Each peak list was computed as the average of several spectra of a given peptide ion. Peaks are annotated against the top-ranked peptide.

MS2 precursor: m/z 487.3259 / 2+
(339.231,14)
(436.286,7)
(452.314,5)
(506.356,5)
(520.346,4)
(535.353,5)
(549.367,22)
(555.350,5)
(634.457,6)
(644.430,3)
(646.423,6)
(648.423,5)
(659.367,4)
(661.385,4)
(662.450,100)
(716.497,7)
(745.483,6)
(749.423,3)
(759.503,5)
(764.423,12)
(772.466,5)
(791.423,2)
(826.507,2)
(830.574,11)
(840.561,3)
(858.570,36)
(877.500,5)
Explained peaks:
| m/z | ion |
|---|---|
| 339.231 | b3 |
| 436.286 | b4 |
| 520.346 | internal-PLLPV |
| 549.367 | b5 |
| 634.457 | a6 |
| 662.450 | b6 |
| 759.503 | b7 |
| 830.574 | a8 |
| 840.561 | b8-H2O |
| 858.570 | b8 |
Putative peptide: KPLPLLPVP (confidence 99%)
Mods: none | Formula: C49H84N10O10 | Stretches of unproven order: K1-L3

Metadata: The sample originates from Zea mays. Tandem mass spectra were obtained by CID.